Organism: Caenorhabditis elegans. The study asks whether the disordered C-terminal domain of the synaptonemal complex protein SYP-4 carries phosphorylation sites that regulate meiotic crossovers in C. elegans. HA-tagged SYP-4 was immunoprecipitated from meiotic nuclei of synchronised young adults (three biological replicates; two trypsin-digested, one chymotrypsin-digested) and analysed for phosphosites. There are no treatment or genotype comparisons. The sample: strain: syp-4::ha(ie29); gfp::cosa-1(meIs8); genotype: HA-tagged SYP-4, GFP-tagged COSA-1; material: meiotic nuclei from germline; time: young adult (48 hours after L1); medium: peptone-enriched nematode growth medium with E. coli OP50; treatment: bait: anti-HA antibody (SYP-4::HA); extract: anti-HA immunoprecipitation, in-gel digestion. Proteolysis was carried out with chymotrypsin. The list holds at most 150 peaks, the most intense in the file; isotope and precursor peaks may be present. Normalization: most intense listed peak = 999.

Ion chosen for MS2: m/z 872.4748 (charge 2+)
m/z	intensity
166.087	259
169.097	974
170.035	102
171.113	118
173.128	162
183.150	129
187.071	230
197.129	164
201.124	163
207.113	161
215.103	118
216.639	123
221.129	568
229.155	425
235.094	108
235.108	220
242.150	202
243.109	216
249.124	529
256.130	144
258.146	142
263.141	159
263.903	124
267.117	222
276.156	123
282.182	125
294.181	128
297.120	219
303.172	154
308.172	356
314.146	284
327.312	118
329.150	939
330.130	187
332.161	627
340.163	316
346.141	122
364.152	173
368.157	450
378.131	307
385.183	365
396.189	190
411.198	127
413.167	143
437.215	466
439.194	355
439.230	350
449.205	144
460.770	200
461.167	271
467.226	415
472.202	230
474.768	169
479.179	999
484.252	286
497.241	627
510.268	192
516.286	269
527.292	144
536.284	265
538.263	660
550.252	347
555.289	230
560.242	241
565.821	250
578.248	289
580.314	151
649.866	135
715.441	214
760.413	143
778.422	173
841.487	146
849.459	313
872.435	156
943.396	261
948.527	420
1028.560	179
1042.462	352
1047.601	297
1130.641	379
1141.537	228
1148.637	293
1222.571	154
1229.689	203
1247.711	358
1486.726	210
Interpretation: LGHEVKNAVVTVPAYF - firm, 99%
Formula: C82H126N20O22; Calculated monoisotopic mass: 1742.9356 Da; Precursor mass error: -0.3 ppm; Explained intensity: 28%; Backbone bonds with an ion: 12 of 15; Measured neutral mass: 1742.935 Da; Stretches of unproven order: L1-G2, K6-N7, P13-A14
Labelled peaks:
166.087  y1
171.113  b2
308.172  b3
329.150  y2
332.161  internal PAY
437.215  b4
474.768  b9^2
497.241  y4
536.284  b5
565.821  b11-H2O^2
760.413  b7-H2O
778.422  b7
849.459  b8
948.527  b9
1047.601  b10
1130.641  b11-H2O
1148.637  b11
1247.711  b12